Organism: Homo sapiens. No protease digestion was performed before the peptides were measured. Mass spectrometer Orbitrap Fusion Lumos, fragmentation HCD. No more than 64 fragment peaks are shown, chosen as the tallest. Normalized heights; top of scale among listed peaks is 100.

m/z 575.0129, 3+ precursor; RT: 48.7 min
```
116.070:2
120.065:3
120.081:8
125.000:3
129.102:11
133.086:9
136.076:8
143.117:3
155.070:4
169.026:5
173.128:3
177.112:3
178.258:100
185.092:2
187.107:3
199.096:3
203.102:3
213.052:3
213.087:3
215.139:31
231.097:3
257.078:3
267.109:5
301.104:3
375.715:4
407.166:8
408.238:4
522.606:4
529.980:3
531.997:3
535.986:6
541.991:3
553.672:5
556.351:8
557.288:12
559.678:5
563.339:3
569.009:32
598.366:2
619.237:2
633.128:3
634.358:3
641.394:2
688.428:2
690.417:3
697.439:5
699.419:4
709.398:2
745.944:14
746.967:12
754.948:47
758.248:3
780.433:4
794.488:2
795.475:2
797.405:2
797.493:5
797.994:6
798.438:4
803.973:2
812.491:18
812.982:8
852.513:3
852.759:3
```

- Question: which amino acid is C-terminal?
  V, that is, valine.

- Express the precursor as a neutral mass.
  1722.017 Da, the result of (m/z minus 1.00728) times 3.

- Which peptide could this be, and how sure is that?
  ETVLRQAIAERIKPV
Estimated confidence: almost certain

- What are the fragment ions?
  a2 (203.102), b2-H2O (213.087), y2 (215.139), b2 (231.097), y14^3+ (531.997), parent-H2O^3+ (569.009), b11^2+ (634.358), y12-H2O^2+ (688.428), y12^2+ (697.439), b6-H2O (709.398), b13-H2O^2+ (745.944), y13^2+ (746.967), b13^2+ (754.948), b7-H2O (780.433), y7-H2O (794.488), y7-NH3 (795.475), y14^2+ (797.493), y14^2+ M+1 (797.994), b7 (798.438), y7 (812.491)